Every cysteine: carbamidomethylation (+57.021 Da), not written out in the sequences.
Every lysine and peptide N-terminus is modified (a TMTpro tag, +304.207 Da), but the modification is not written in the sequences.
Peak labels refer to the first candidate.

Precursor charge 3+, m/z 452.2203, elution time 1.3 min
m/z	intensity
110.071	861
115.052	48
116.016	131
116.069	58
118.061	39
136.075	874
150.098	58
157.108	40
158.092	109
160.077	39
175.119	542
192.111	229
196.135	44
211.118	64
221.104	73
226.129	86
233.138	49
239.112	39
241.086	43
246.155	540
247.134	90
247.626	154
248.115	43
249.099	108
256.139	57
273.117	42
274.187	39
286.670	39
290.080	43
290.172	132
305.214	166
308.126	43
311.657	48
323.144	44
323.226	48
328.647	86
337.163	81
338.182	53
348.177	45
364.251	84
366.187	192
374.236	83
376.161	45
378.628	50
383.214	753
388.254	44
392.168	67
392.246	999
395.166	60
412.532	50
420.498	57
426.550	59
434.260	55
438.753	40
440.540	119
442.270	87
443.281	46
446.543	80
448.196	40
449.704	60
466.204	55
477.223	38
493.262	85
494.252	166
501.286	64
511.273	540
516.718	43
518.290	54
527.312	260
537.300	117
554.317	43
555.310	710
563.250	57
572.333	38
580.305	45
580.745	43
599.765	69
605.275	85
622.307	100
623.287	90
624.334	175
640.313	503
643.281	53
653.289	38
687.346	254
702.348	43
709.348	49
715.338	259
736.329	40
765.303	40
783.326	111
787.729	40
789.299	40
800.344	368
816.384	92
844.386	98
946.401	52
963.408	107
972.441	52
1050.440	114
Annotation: 392.246 = b1+, 136.075 = imm Y, 110.071 = imm H, 383.214 = y3+, 555.310 = b2+, 175.119 = y1+, 246.155 = y2+, 511.273 = y4+, 640.313 = y5+, 800.344 = y6+, 527.312 = a2+, 715.338 = b3+, 687.346 = a3+, 192.111 = y3++, 366.187 = y3-NH3+, 305.214 = intact tag, 247.626 = y4-NH3++, 537.300 = b2-H2O+, 783.326 = y6-NH3+, 158.092 = y1-NH3+, 963.408 = y7+, 622.307 = y5-H2O+, 844.386 = b4+, 816.384 = a4+, 623.287 = y5-NH3+, 493.262 = y4-H2O+, 364.251 = a1+, 337.163 = int(QHA), 446.543 = parent-NH3+++, 392.168 = y6-NH3++, 395.166 = int(EQH), 256.139 = y4++, 466.204 = int(EQHA), 972.441 = b5+, 311.657 = y5-H2O++, 290.080 = int(CE), 157.108 = y1-H2O+
Sequence: SYCEQHAR, 99%
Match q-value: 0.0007 | Organism: Homo sapiens | Precursor neutral mass: 1353.639 Da | Termini: one end was not made by the enzyme | Residues the ladder does not order: none

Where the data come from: Material from Homo sapiens was analysed. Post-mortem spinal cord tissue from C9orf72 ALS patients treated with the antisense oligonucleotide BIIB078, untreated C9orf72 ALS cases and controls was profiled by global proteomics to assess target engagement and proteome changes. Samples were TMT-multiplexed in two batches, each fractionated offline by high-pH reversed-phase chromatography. The digest was prepared with trypsin. Run on Orbitrap Astral, fragmented with HCD.